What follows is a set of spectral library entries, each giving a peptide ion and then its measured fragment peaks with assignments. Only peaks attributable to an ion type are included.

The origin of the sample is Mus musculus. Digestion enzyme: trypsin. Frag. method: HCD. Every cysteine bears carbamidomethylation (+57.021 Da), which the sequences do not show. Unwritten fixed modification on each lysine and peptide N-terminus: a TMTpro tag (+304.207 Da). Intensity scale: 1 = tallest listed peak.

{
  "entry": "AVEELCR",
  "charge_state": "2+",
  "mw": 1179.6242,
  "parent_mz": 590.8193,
  "mzs": [158.093, 175.119, 305.215, 318.122, 376.251, 448.234, 475.320, 577.275, 581.820, 604.364, 733.409, 805.386, 846.489],
  "intensities": [0.19, 1.00, 0.17, 0.32, 0.24, 0.43, 0.17, 0.38, 0.51, 0.30, 0.80, 0.19, 0.42],
  "label": ["y1-NH3", "y1", "cleaved tag", "y2-NH3", "b1", "y3", "b2", "y4", "parent-H2O^2+", "b3", "b4", "y6", "b5"]
}
P(correct): 0.99

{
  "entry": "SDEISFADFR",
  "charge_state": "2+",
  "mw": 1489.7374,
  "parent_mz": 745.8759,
  "mzs": [120.081, 158.092, 175.119, 235.108, 305.161, 305.214, 322.187, 334.140, 392.247, 420.188, 421.172, 437.215, 507.274, 508.251, 608.322, 636.316, 655.321, 721.405, 736.871, 742.352, 749.401, 818.422, 836.433, 855.436, 955.508, 965.490, 966.472, 983.501, 984.479, 1054.538, 1099.506, 1151.555, 1169.565],
  "intensities": [0.12, 0.05, 0.12, 0.02, 0.07, 0.01, 1.00, 0.01, 0.02, 0.02, 0.01, 0.01, 0.08, 0.01, 0.01, 0.10, 0.02, 0.02, 0.06, 0.03, 0.10, 0.05, 0.08, 0.06, 0.01, 0.02, 0.01, 0.04, 0.16, 0.05, 0.03, 0.02, 0.46],
  "label": ["imm F", "y1-NH3", "y1", "internal SF", "y2-NH3", "cleaved tag", "y2", "internal FAD", "b1", "y3-NH3", "internal SFAD", "y3", "b2", "y4", "a3", "b3", "y5", "a4", "parent-H2O^2+", "y6", "b4", "b5-H2O", "b5", "y7", "a6", "b6-H2O", "y8-H2O", "b6", "y8", "b7", "y9", "b8-H2O", "b8"]
}
P(correct): 0.99

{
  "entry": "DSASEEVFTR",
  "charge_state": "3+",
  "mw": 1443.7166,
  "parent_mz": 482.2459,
  "mzs": [120.081, 158.092, 175.119, 189.087, 199.071, 212.121, 217.082, 241.082, 249.123, 259.092, 259.140, 261.655, 276.166, 305.214, 328.113, 346.124, 405.224, 406.208, 420.241, 423.235, 479.278, 489.263, 507.273, 522.303, 550.315, 560.300, 578.310, 633.334, 637.346, 647.331, 651.345, 665.341, 762.377, 766.387, 776.374, 780.387, 794.384, 849.411, 867.420, 895.433, 905.415, 923.426],
  "intensities": [0.20, 0.07, 0.33, 0.20, 0.18, 0.05, 0.23, 0.10, 0.05, 0.09, 0.13, 0.03, 0.27, 0.05, 0.04, 0.06, 0.04, 0.08, 0.31, 1.00, 0.09, 0.21, 0.71, 0.87, 0.21, 0.09, 0.92, 0.17, 0.08, 0.53, 1.00, 0.42, 0.14, 0.04, 0.09, 0.37, 0.41, 0.07, 0.38, 0.05, 0.06, 0.36],
  "label": ["imm F", "y1-NH3", "y1", "internal SE-CO", "internal SE-H2O", "y3^2+", "internal SE", "internal EE-H2O", "internal FT", "internal EE", "y2-NH3", "y4^2+", "y2", "cleaved tag", "internal SEE-H2O", "internal SEE", "y3-H2O", "y3-NH3", "b1", "y3", "a2", "b2-H2O", "b2", "y4", "a3", "b3-H2O", "b3", "y5-H2O", "a4", "b4-H2O", "y5", "b4", "y6-H2O", "a5", "b5-H2O", "y6", "b5", "y7-H2O", "y7", "a6", "b6-H2O", "b6"]
}
P(correct): 0.99

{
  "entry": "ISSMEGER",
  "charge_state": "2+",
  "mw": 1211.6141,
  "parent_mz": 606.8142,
  "mzs": [158.092, 175.119, 305.214, 344.156, 361.183, 390.303, 418.298, 505.330, 574.351, 592.362, 597.809, 705.390, 708.298, 723.403, 795.329, 824.451, 852.445, 909.467, 1010.516, 1038.509],
  "intensities": [0.26, 1.00, 0.14, 0.20, 0.86, 0.16, 0.46, 0.11, 0.06, 0.22, 0.37, 0.07, 0.14, 0.39, 0.64, 0.13, 0.79, 0.25, 0.08, 0.48],
  "label": ["y1-NH3", "y1", "cleaved tag", "y3-NH3", "y3", "a1", "b1", "b2", "b3-H2O", "b3", "parent-H2O^2+", "b4-H2O", "y6", "b4", "y7", "a5", "b5", "b6", "a7", "b7"]
}
P(correct): 0.99

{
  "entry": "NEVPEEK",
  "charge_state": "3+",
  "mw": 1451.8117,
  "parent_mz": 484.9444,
  "mzs": [199.108, 227.102, 281.679, 305.214, 356.145, 394.727, 403.732, 419.257, 451.320, 520.305, 548.300, 562.352, 580.362, 619.373, 647.368, 691.394, 709.405, 788.445, 806.457, 873.465],
  "intensities": [0.19, 0.22, 0.03, 0.05, 0.05, 0.04, 0.41, 0.13, 0.24, 0.12, 1.00, 0.06, 0.38, 0.15, 0.54, 0.05, 0.25, 0.02, 0.46, 0.01],
  "label": ["internal PE-CO", "internal PE", "y2-H2O^2+", "cleaved tag", "internal PEE", "y4-H2O^2+", "y4^2+", "b1", "y1", "a2", "b2", "y2-H2O", "y2", "a3", "b3", "y3-H2O", "y3", "y4-H2O", "y4", "b5"]
}
P(correct): 0.99